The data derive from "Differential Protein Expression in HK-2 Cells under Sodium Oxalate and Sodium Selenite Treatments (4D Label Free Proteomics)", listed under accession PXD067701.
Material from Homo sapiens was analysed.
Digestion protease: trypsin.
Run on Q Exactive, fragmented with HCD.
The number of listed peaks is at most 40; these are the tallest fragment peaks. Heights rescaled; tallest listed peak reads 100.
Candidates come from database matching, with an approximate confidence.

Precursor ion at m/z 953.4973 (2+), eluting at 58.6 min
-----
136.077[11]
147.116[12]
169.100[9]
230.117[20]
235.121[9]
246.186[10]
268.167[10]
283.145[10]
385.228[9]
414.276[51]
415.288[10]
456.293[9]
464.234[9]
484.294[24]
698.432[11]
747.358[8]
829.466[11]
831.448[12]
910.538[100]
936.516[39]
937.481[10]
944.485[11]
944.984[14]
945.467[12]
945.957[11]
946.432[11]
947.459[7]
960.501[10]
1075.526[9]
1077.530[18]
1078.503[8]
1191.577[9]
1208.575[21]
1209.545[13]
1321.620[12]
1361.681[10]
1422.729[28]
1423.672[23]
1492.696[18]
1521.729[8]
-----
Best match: KGQAVTLMMDATNMPAVK
Confidence: near certain
Mods: none
Theoretical neutral mass: 1904.9522 Da
Precursor error: +14.6 ppm
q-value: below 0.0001
Protein match: Squalene synthase (FDFT1, P37268)
Protein's organism: Homo sapiens
Observed mass: 1904.980 Da
Stretches of unproven order: K1-A4, A11-N13, P15-A16
Fragment matches:
-----
136.077[11] (?)
147.116[12] (y_1)
169.100[9] (b_2-17)
230.117[20] (?)
235.121[9] (?)
246.186[10] (y_2)
268.167[10] (internal PAV)
283.145[10] (?)
385.228[9] (b_4)
414.276[51] (y_4)
415.288[10] (?)
456.293[9] (a_5)
464.234[9] (?)
484.294[24] (b_5)
698.432[11] (b_7)
747.358[8] (?)
829.466[11] (b_8)
831.448[12] (y_8)
910.538[100] (?)
936.516[39] (?)
937.481[10] (?)
944.485[11] (precursor-18^2)
944.984[14] (precursor-17^2)
945.467[12] (?)
945.957[11] (?)
946.432[11] (?)
947.459[7] (?)
960.501[10] (b_9)
1075.526[9] (b_10)
1077.530[18] (y_10)
1078.503[8] (?)
1191.577[9] (?)
1208.575[21] (y_11)
1209.545[13] (?)
1321.620[12] (y_12)
1361.681[10] (b_13)
1422.729[28] (?)
1423.672[23] (?)
1492.696[18] (b_14)
1521.729[8] (y_14)
-----